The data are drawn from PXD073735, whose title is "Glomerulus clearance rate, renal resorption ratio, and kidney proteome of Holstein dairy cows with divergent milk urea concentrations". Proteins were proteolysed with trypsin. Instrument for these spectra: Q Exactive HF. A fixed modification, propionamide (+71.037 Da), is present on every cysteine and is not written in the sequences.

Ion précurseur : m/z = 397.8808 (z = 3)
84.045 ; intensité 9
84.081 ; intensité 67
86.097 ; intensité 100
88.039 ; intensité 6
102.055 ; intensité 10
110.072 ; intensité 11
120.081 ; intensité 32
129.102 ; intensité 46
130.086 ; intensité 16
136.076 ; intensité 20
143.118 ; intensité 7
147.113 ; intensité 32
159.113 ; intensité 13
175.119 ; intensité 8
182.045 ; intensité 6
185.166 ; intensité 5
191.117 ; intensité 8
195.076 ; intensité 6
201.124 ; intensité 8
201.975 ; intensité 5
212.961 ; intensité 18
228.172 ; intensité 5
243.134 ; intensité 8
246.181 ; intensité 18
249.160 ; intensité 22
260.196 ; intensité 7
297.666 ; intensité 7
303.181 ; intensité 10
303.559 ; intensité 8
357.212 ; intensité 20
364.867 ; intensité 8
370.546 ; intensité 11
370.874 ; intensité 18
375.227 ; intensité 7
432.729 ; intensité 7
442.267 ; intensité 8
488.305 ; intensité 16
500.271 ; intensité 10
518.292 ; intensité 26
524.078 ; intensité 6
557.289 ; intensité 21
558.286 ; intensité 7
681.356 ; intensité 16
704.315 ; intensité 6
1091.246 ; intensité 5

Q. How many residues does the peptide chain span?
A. Its length is 10 residues.

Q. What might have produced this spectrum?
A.
1. KLEADM[+15.9949]LEVK (confident)

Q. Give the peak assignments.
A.
84.045 → immonium E-H2O
84.081 → immonium K-NH3
86.097 → immonium L/I
88.039 → immonium D
102.055 → immonium E
129.102 → y1-H2O
130.086 → y1-NH3
147.113 → y1
228.172 → y2-H2O
246.181 → y2
357.212 → y3-H2O
375.227 → y3
442.267 → b4
488.305 → y4
557.289 → b5
704.315 → b6

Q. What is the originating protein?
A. Early endosome antigen 1 (EEA1, A0AAA9T7M1), residues 789 to 798.

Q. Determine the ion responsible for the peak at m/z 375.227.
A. m/z 375.227 is labelled y3, which refers to the last 3 residues (EVK), charge 1+.

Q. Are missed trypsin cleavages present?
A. Yes: after K1 (1 in all).

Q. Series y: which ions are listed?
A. y1, y2, y3 and y4.